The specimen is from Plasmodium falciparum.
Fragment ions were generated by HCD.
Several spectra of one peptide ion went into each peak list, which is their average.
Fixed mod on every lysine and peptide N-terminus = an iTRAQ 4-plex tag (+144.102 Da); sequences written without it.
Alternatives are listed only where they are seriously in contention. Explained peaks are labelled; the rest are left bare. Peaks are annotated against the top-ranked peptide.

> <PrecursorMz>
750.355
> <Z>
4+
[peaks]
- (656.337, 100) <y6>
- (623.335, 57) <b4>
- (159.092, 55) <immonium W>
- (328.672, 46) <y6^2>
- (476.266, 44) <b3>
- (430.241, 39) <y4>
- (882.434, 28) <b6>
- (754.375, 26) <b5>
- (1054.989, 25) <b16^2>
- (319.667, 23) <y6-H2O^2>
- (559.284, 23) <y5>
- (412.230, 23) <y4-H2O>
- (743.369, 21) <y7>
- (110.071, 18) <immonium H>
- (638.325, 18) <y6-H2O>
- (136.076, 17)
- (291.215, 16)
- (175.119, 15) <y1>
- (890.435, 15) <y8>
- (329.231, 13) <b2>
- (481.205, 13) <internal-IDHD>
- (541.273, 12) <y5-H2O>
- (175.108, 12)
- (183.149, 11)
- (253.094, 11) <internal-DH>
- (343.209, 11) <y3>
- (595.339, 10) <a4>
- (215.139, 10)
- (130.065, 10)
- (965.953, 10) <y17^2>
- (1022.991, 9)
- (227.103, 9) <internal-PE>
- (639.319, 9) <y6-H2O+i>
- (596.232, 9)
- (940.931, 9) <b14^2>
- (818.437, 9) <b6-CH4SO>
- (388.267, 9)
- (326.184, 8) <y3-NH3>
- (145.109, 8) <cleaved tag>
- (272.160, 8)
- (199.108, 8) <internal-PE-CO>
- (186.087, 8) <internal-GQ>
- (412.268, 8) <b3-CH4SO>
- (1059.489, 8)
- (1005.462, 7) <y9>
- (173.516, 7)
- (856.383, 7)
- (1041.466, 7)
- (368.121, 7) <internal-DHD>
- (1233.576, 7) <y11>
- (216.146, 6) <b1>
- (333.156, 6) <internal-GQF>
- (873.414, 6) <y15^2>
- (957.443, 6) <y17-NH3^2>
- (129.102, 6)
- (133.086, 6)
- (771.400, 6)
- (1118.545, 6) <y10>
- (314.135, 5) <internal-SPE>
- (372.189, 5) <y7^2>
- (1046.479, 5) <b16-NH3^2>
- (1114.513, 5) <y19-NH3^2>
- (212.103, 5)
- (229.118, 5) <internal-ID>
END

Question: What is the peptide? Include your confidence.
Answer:
  ALM(ox)FMQWGQFIDHDLDFSPESPAR (prob. 99%)

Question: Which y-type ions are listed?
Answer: y1, y3, y4, y5, y6, y7, y8, y9, y10, y11, y15 and y17.

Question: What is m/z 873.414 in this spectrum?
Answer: Ion y15^2 is the peak at m/z 873.414: the last 15 residues (FIDHDLDFSPESPAR), charge 2+.

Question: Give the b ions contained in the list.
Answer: b1, b2, b3, b4, b5, b6, b14 and b16.